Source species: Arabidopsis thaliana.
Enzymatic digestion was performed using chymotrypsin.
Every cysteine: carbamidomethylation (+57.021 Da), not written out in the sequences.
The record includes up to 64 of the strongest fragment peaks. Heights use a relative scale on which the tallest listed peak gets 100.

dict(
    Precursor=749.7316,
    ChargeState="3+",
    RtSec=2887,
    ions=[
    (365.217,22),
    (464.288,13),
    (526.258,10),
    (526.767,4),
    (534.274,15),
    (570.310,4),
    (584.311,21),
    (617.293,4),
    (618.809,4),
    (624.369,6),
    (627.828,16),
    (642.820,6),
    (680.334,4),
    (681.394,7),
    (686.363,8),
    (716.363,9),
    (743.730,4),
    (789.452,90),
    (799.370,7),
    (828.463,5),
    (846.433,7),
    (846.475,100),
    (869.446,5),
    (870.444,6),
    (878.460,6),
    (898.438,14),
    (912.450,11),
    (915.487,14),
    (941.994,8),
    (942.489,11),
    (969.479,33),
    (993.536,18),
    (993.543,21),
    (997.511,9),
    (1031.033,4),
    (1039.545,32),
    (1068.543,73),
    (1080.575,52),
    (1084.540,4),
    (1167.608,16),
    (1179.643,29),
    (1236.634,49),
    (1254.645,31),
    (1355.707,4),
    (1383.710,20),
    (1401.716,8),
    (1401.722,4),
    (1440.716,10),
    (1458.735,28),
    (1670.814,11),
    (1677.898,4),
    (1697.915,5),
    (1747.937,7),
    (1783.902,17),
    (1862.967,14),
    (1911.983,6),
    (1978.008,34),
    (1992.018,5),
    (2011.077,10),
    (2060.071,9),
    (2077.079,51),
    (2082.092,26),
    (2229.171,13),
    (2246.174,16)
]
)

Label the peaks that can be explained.
  846.475 y8
  789.452 y7
  1068.543 b11
  1080.575 y10
  2077.079 y20
  1236.634 b13-H2O
  1978.008 y19
  969.479 b10
  1254.645 b13
  1179.643 y11
  1458.735 b15
  2082.092 b21
  365.217 y3
  584.311 b12²⁺
  993.543 y9
  1383.710 b14-H2O
  1783.902 b18
  1167.608 b12
  627.828 b13²⁺
  1862.967 y18
  464.288 y4
  942.489 b19²⁺+i
  912.450 b9
  1670.814 b17
  1440.716 b15-H2O
  526.258 b11-NH3²⁺
  2011.077 b20
  1401.716 b14
  941.994 b19²⁺
  624.369 internal PDIVKA
  828.463 y8-H2O
  1677.898 y16
  743.730 precursor-H2O³⁺

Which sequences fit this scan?
GIVDNARGEGVVSFGPDIVKAF
How sure: 99%

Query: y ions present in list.
y3, y4, y7, y8, y9, y10, y11, y16, y18, y19 and y20.